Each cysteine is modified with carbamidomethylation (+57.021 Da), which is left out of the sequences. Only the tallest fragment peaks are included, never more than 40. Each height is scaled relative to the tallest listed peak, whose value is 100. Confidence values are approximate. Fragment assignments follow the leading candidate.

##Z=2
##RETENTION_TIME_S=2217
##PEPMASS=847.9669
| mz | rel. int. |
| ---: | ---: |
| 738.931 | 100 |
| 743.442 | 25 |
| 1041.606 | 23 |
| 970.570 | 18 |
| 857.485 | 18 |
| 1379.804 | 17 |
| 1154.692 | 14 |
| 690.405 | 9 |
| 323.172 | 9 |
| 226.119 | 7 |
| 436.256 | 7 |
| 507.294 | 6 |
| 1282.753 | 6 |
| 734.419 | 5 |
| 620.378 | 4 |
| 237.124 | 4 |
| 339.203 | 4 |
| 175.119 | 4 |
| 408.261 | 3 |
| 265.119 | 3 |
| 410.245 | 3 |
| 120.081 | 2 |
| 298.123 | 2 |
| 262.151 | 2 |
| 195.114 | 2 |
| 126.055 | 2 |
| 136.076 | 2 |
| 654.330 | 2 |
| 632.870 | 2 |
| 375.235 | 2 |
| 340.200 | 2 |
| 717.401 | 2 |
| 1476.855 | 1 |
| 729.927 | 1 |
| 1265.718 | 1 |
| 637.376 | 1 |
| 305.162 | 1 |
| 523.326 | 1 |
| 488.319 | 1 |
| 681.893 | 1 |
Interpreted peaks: 175.119 is y1 | 195.114 is int PP | 226.119 is int PQ | 262.151 is y2 | 298.123 is b3-H2O | 323.172 is int PPQ | 339.203 is int PQL | 375.235 is y3 | 436.256 is int PPQL | 488.319 is y4 | 507.294 is int PPQLA | 523.326 is int PQLAL | 620.378 is int PPQLAL | 632.870 is y12-H2O^2+ | 654.330 is b6 | 681.893 is y13-NH3^2+ | 690.405 is y13^2+ | 729.927 is y14-H2O^2+ | 738.931 is y14^2+ | 743.442 is y7 | 857.485 is y8 | 970.570 is y9 | 1041.606 is y10 | 1154.692 is y11 | 1265.718 is y12-NH3 | 1282.753 is y12 | 1379.804 is y13 | 1476.855 is y14
Sequence: MSPPQLALNPSALLSR (99%)
Modified residues: none
Calculated monoisotopic mass: 1693.9185 Da
Precursor error: +0.4 ppm
Bonds covered: 12 of 15
Precursor neutral mass: 1693.919 Da
Cleavage: one end was not made by the enzyme

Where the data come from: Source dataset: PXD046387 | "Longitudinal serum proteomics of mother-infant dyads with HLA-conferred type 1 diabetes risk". The sample material stems from Homo sapiens. Protease for the digest: trypsin. The instrument in this experiment was Q Exactive HF; ions were fragmented by HCD.